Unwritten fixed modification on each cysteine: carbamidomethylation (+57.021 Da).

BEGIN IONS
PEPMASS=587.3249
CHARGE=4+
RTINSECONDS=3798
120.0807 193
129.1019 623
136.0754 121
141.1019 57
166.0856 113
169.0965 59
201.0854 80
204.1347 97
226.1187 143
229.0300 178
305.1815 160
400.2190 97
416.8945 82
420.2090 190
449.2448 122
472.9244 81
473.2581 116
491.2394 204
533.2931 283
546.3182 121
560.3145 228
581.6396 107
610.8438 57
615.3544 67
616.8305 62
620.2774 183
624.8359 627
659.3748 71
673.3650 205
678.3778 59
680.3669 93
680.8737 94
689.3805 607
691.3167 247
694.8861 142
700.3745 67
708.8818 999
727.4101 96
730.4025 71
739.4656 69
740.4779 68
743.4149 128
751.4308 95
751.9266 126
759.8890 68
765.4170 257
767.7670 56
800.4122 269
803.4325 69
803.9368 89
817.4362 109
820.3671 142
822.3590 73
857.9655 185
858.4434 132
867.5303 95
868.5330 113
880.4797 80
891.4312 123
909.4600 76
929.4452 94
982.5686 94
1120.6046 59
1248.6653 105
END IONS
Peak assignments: 129.10 y1-H2O+, 141.10 PA-CO internal, 169.10 PA internal, 201.09 EA internal, 204.13 y2+, 305.18 y3+, 400.22 y8-H2O++, 416.89 b11+++, 420.21 y4+, 449.24 b12+++, 472.92 b13+++, 473.26 b13+++ isotope, 533.29 y5+, 560.31 b10++, 624.84 b11++, 673.37 b12++, 689.38 y7+, 700.37 b13-NH3++, 708.88 b13++, 727.41 b6+, 765.42 b14++, 800.41 y8-NH3+, 817.44 y8+, 857.97 b16++, 982.57 b9+, 1248.67 b11+
Call: KRLEAELAAHEPAIQGVLDTGK
Confidence: 0.99
PTMs: none | Calculated mass: 2345.2703 Da | Mass error: +0.1 ppm | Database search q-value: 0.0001 | Protein match: Spectrin alpha chain, non-erythrocytic 1 (SPTAN1, Q13813) | Measured neutral mass: 2345.270 Da | Order not fixed by the main ion series: K1-E6, L7-A9, G21-K22

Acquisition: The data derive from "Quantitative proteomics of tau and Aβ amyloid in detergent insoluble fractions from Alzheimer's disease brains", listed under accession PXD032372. The sample was taken from Homo sapiens. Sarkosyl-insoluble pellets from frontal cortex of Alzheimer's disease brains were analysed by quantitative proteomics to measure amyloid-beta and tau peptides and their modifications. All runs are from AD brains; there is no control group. Conditions of this sample: material: frontal cortex; clinical group: Alzheimer's disease. The digestion used Lys-N. For these measurements the instrument was Orbitrap Eclipse and fragmentation was done by HCD.